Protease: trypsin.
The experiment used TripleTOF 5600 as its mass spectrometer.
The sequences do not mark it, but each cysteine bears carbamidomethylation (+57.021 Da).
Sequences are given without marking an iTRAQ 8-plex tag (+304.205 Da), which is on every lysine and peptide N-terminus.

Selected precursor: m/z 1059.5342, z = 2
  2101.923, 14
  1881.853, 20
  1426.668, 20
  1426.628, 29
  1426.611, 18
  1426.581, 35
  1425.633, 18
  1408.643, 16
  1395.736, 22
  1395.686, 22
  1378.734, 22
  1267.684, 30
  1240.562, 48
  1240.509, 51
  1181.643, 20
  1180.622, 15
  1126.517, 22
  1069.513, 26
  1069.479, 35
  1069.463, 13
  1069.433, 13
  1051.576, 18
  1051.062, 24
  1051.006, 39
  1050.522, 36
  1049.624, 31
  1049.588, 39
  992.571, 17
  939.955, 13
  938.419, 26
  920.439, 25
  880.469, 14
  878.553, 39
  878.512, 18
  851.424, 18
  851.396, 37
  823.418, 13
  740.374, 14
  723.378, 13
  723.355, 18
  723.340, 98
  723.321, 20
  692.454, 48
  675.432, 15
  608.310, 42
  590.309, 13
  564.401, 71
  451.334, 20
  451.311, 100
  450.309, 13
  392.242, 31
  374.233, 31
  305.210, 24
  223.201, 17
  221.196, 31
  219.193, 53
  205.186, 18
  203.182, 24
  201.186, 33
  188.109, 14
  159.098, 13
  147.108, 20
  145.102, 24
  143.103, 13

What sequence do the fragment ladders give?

The precursor m/z of 1059.5342 at charge 2+ translates to a neutral mass of 2117.054 Da.

y series read C-terminus first; origin at water plus a proton (19.018):
y1 451.311: +432.293 = K(+304.21)
y2 564.401: +113.090 = L/I
y3 692.454: +128.053 = Q
y4 878.553: +186.099 = W
y 1267.684: +389.131 = a gap, left open
y 1395.736: +128.052 = Q
Final y -> MH+: 722.33 = a gap, left open

b series (read from the N-terminus; start 1.007, a proton):
b1 392.242: +391.235 = S with the terminal +304.21
b3 608.310: +216.068 = a gap that fits D + T, or E + S (order open)
b4 723.340: +115.030 = D
b5 851.396: +128.056 = Q
b6 938.419: +87.023 = S
b7 1069.479: +131.060 = M
b8 1126.517: +57.038 = G
b9 1240.562: +114.045 = N
b10 1426.628: +186.066 = W
From: last b ion; to: whole peptide (MH+ - H2O); difference: 673.42 = a gap, left open

Combined: S{216.068}DQSMGNWQLK. These steps give only the mass of each gap. Each L may be isoleucine.

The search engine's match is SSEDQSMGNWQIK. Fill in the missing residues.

The gap of 216.068 is SE, calculated 216.075.
Its calculated mass is 2117.067 Da, and the precursor gives 2117.054.

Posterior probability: 99%
Marked peaks: whole tag 305.210, b1 392.242, y1 451.311, y2 564.401, b3-H2O 590.309, b3 608.310, y3-NH3 675.432, y3 692.454, b4 723.340, b5 851.396, y4 878.553, b6-H2O 920.439, b6 938.419, y5 992.571, y6 1049.588, precursor-H2O^2 1050.522, precursor-NH3^2 1051.006, b7 1069.479, b8 1126.517, y7 1180.622, b9 1240.562, y8 1267.684, y9-NH3 1378.734, y9 1395.736, b10 1426.628